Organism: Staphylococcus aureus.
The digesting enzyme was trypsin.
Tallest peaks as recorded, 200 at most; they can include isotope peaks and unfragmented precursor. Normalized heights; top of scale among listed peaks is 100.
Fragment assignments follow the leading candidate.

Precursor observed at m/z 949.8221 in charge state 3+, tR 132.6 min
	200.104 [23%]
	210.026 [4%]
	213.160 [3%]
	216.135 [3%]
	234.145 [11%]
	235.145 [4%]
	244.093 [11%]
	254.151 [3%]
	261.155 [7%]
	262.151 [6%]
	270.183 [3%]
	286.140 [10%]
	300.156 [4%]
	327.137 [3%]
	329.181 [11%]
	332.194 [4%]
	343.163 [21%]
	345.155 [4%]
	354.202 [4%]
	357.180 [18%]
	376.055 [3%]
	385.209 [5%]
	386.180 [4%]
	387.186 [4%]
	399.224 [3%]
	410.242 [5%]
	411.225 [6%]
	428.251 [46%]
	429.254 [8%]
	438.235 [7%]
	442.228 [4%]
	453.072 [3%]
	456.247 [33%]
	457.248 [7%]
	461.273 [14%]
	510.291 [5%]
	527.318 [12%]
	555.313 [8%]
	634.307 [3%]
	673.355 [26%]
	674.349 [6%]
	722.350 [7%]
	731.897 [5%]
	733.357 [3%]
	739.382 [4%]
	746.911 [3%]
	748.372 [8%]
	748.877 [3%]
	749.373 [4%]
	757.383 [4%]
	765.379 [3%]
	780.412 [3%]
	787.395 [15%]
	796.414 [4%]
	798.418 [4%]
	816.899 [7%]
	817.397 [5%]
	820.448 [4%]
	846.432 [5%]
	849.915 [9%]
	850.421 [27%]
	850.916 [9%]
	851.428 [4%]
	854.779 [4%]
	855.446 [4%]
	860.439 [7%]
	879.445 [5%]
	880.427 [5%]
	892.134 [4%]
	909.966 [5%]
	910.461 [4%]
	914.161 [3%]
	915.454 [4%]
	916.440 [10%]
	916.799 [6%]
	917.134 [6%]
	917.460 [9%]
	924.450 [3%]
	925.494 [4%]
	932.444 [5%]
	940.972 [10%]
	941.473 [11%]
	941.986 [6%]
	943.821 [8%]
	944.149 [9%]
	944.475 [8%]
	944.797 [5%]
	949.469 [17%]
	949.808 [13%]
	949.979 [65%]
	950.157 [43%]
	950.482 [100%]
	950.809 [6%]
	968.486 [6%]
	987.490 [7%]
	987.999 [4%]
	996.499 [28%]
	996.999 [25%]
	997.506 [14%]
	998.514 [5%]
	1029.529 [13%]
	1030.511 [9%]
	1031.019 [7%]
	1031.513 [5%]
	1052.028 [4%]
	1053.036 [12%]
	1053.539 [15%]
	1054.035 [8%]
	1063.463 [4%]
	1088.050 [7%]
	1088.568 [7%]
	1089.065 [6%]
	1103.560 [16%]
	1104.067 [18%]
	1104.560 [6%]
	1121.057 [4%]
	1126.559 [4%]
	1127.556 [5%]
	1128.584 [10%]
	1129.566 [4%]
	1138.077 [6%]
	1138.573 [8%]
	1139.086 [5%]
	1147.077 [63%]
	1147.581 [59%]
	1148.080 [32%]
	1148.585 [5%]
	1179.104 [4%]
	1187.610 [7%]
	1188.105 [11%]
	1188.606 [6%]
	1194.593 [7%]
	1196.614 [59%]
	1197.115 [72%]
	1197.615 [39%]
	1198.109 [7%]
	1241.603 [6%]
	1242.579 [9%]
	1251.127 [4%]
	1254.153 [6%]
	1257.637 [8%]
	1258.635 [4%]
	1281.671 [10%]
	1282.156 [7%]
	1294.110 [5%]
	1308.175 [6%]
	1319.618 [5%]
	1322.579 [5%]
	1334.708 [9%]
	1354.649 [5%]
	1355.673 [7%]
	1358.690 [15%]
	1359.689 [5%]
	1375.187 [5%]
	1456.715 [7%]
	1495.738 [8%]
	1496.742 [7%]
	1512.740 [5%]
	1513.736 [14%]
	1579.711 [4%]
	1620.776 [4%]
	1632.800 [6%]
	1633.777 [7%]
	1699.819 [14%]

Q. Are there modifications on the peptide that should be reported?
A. The answer is no.

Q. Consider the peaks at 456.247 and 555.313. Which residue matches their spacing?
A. Measured gap 99.066 versus residue mass 99.068: a match to valine (V).

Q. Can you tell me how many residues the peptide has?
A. Peptide length = 27 residues.

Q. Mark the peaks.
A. internal IV 213.160, y2-H2O 216.135, y2 234.145, internal EN 244.093, internal GIV 270.183, b3 286.140, internal EGI 300.156, b4 343.163, internal LEN 357.180, internal EGIV 399.224, a5 428.251, a5 iso1 429.254, b5-H2O 438.235, b5 456.247, b5 iso1 457.248, y4 461.273, a6 527.318, b6 555.313, y6 673.355, y13++ 748.372, y13++ iso1 748.877, y13++ iso2 749.373, y7 787.395, y14++ 816.899, y14++ iso1 817.397, y24+++ 854.779, b17++ 860.439, b18++ 909.966, b18++ iso1 910.461, y16-H2O++ 915.454, y8 916.440, y26+++ 916.799, y26+++ iso1 917.134, parent-H2O+++ 943.821, parent-H2O+++ iso1 944.149, y18-H2O++ 987.490, y18-H2O++ iso1 987.999, y18++ 996.499, y18++ iso1 996.999, y18++ iso2 997.506, y9 1029.529, y19++ 1053.036, y19++ iso1 1053.539, y19++ iso2 1054.035, b21++ 1088.050, y20++ 1103.560, y20++ iso1 1104.067, y20++ iso2 1104.560, y10 1128.584, y21-H2O++ 1138.077, y21-H2O++ iso1 1138.573, y21++ 1147.077, y21++ iso1 1147.581, y21++ iso2 1148.080, y21++ iso3 1148.585, y22-H2O++ 1187.610, y22-H2O++ iso1 1188.105, y22-H2O++ iso2 1188.606, y22++ 1196.614, y22++ iso1 1197.115, y22++ iso2 1197.615, y22++ iso3 1198.109, b24++ 1251.127, y11 1257.637, y11 iso1 1258.635, y24++ 1281.671, b14-H2O 1334.708, y12 1358.690, y12 iso1 1359.689, y13 1495.738, y13 iso1 1496.742, y14 1632.800

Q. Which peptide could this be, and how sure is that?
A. VGEGIVSTIGSSKHHTEVLENPDNISK [99%]